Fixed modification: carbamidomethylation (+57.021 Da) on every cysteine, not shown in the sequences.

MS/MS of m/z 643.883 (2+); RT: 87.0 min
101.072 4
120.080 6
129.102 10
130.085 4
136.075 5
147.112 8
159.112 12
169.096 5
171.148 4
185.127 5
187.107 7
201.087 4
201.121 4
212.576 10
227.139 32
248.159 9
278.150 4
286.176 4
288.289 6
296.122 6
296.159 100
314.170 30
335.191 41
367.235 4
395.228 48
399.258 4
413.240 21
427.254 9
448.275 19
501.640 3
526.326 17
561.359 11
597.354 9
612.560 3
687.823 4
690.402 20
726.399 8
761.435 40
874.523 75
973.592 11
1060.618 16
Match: (fo)-VVSVIAELLSTK
How sure: 90%
Mods: formylation on the N-terminus
Elemental formula: C58H103N13O19
Calculated mass: 1285.7493 Da
Intensity explained: 91%
Cleavages seen: 10 of 11
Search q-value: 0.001
Neutral mass: 1285.751 Da
Order taken from the database: V1-V2
Assigned peaks:
- y(1), 147.112
- y(2), 248.159
- y(3), 335.191
- y(4), 448.275
- y(5), 561.359
- y(6), 690.402
- y(7), 761.435
- y(8), 874.523
- y(9), 973.592
- y(10), 1060.618
- b(2), 227.139
- b(3), 314.170
- b(4), 413.240
- b(5), 526.326
- b(6), 597.354
- b(7), 726.399
- y(1)-H2O, 129.102
- y(1)-NH3, 130.085
- b(3)-H2O, 296.159
- b(4)-H2O, 395.228
- a(3), 286.176
- int. VS-CO, 159.112
- int. VS-H2O, 169.096
- int. IA, 185.127
- int. VS, 187.107
- int. AE, 201.087
- int. LS, 201.121
- int. VSVI, 399.258
- int. IAEL, 427.254

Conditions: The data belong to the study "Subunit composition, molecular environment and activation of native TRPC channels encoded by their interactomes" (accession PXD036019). Organisms in this study: Mus musculus and Rattus norvegicus. The sample: material: brain plasma membrane-enriched fraction; genotype: TRPC1 knockout; treatment: affinity purification with anti-TRPC1 antibodies (1A+1B); extract: solubilised in ComplexioLyte CL-91. The enzyme used for digestion was trypsin.